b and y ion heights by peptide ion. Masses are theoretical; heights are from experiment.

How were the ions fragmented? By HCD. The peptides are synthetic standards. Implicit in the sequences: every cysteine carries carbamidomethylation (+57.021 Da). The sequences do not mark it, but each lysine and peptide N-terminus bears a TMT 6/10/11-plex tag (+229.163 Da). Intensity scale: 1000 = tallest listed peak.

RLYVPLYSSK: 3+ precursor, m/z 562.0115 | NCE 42
<peaks>
	1134.69|10 b7
	971.62|80 b6
	923.54|100 y6
	858.54|20 b5
	826.49|120 y5
	761.49|210 b4
	713.40|520 y4
	662.42|210 b3
	611.36|20 b8(2+)
	567.85|40 b7(2+)
	550.34|870 y3
	499.36|60 b2
	486.32|250 b6(2+)
	463.31|510 y2
	429.77|1000 b5(2+)
	386.27|140 b1
	381.25|330 b4(2+)
	376.28|360 y1
	331.71|430 b3(2+)
	250.18|150 b2(2+)
	193.64|220 b1(2+)
</peaks>

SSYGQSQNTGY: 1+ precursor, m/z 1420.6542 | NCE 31
<peaks>
	1239.58|310 b10
	1182.56|500 b9
	1081.51|950 b8
	1017.43|40 y9
	967.47|720 b7
	839.41|620 b6
	752.38|1000 b5
	624.32|390 b4
	567.30|440 b3
	404.23|320 b2
	317.20|230 b1
</peaks>

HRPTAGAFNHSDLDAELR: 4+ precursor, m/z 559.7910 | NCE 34
<peaks>
	1181.64|20 b9
	918.45|280 y8
	831.42|210 y7
	716.39|150 y6
	659.85|30 b10(2+)
	650.32|50 b16(3+)
	607.31|40 b15(3+)
	603.31|150 y5
	591.32|1000 b9(2+)
	583.63|170 b14(3+)
	571.94|30 y16(3+)
	545.28|20 b13(3+)
	534.30|160 b8(2+)
	528.26|30 y9(2+)
	507.59|330 b12(3+)
	488.28|170 y4
	469.25|90 b11(3+)
	460.77|60 b7(2+)
	440.24|120 b10(3+)
	417.25|20 y3
	288.20|220 y2
	262.17|40 b2(2+)
	175.12|80 y1
</peaks>

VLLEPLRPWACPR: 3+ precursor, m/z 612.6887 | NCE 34
<peaks>
	894.59|20 b6
	831.47|30 b12(2+)
	786.37|360 y6
	782.95|150 b11(2+)
	754.41|150 y12(2+)
	702.93|80 b10(2+)
	697.87|70 y11(2+)
	689.32|30 y5
	684.45|530 b4
	667.41|20 b9(2+)
	641.33|20 y10(2+)
	576.81|1000 y9(2+)
	555.41|180 b3
	525.85|310 b7(2+)
	503.24|40 y4
	471.74|20 y7(2+)
	442.32|130 b2
	432.20|20 y3
	393.69|100 y6(2+)
	329.24|150 b1
	272.17|50 y2
	175.12|50 y1
</peaks>

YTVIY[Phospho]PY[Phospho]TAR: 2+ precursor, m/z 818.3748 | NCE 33
<peaks>
	1461.63|110 b9
	1289.55|80 b7
	1243.52|380 y9
	1142.47|200 y8
	1043.40|300 y7
	949.46|770 b5
	930.32|510 y6
	706.43|1000 b4
	687.29|770 y5
	593.35|760 b3
	494.28|730 b2
	393.23|920 b1
	347.20|210 y3
	246.16|310 y2
	175.12|780 y1
</peaks>

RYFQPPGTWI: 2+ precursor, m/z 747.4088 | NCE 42
<peaks>
	1176.64|99 b8
	1075.59|132 b7
	1018.57|55 b6
	921.51|88 b5
	824.46|890 b4
	696.40|626 b3
	670.36|549 y6
	588.82|154 b8(2+)
	573.30|154 y5
	549.33|165 b2
	538.30|396 b7(2+)
	509.79|297 b6(2+)
	461.26|1000 b5(2+)
	386.27|561 b1
	318.18|242 y2
	132.10|66 y1
</peaks>

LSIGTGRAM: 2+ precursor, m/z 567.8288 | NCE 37
<peaks>
	792.40|1000 y8
	758.46|230 b6
	705.37|190 y7
	701.44|330 b5
	600.39|380 b4
	592.29|310 y6
	543.37|270 b3
	493.30|240 b8(2+)
	457.78|630 b7(2+)
	434.22|40 y4
	430.29|360 b2
	343.25|410 b1
	268.14|70 y5(2+)
	221.10|160 y2
	150.06|230 y1
</peaks>

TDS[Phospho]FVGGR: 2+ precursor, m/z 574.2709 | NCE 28
<peaks>
	973.42|100 b7
	916.40|60 b6
	859.38|410 b5
	817.32|50 y7
	702.30|270 y6
	613.24|90 b3
	535.30|990 y5
	446.24|1000 b2
	388.23|320 y4
	331.22|150 b1
	289.16|800 y3
	232.14|170 y2
	175.12|440 y1
</peaks>

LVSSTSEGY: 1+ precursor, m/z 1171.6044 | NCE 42
<peaks>
	804.47|20 b6
	717.43|40 b5
	616.39|120 b4
	529.35|260 b3
	442.32|360 b2
	343.25|1000 b1
	239.10|20 y2
	182.08|20 y1
</peaks>

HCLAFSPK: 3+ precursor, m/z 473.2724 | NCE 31
<peaks>
	945.48|20 b6
	858.45|30 b5
	778.47|50 y5
	711.38|220 b4
	707.43|110 y4
	640.34|90 b3
	560.36|170 y3
	527.26|180 b2
	473.33|1000 y2
	429.73|10 b5(2+)
	376.28|250 y1
	367.23|60 b1
	356.19|260 b4(2+)
	320.68|300 b3(2+)
	280.68|30 y3(2+)
	264.13|210 b2(2+)
	237.17|220 y2(2+)
</peaks>

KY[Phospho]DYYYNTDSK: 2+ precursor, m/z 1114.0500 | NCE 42
<peaks>
	1764.79|10 b9
	1548.72|30 b7
	1434.67|30 b6
	1397.64|20 y9
	1282.62|50 y8
	1271.61|40 b5
	1119.55|40 y7
	1108.55|60 b4
	956.49|110 y6
	945.48|340 b3
	926.42|10 b10(2+)
	830.46|40 b2
	793.43|120 y5
	679.38|110 y4
	587.43|320 b1
	578.33|120 y3
	463.31|1000 y2
	376.28|260 y1
</peaks>

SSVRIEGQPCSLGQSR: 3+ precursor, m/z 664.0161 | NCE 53
<peaks>
	1089.51|40 y10
	1086.61|30 b8
	958.55|40 b7
	904.43|121 y8
	807.38|101 y7
	672.35|51 b10(2+)
	659.40|61 b4
	647.35|182 y6
	592.34|71 b9(2+)
	560.32|111 y5
	543.81|394 b8(2+)
	503.30|424 b3
	479.78|192 b7(2+)
	451.27|242 b6(2+)
	447.23|252 y4
	404.23|1000 b2
	390.21|51 y3
	386.75|30 b5(2+)
	330.21|222 b4(2+)
	317.20|384 b1
	262.15|192 y2
	175.12|768 y1
</peaks>

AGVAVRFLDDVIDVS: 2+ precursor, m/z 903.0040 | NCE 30
<peaks>
	1273.71|10 b10
	850.48|290 b14(2+)
	800.95|1000 b13(2+)
	743.43|170 b12(2+)
	686.89|120 b11(2+)
	637.36|330 b10(2+)
	627.40|20 b5
	579.85|200 b9(2+)
	528.33|10 b4
	522.33|20 b8(2+)
	457.30|20 b3
	301.21|30 b1
	205.12|20 y2
</peaks>

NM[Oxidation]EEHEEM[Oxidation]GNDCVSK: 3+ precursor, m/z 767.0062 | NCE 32
<peaks>
	1413.62|35 y10
	1284.58|105 y9
	1155.53|105 y8
	1144.48|70 b7
	1015.44|105 b6
	1008.50|474 y7
	962.37|35 b14(2+)
	951.48|228 y6
	918.86|88 b13(2+)
	886.39|175 b5
	869.32|140 b12(2+)
	840.36|35 y12(2+)
	789.31|316 b11(2+)
	775.84|70 y11(2+)
	749.33|246 b4
	731.79|158 b10(2+)
	722.41|544 y4
	707.31|35 y10(2+)
	674.77|105 b9(2+)
	646.26|298 b8(2+)
	620.29|105 b3
	578.27|35 y8(2+)
	572.74|562 b7(2+)
	562.38|404 y3
	508.22|421 b6(2+)
	463.31|1000 y2
	443.70|404 b5(2+)
	376.28|263 y1
	344.21|18 b1
</peaks>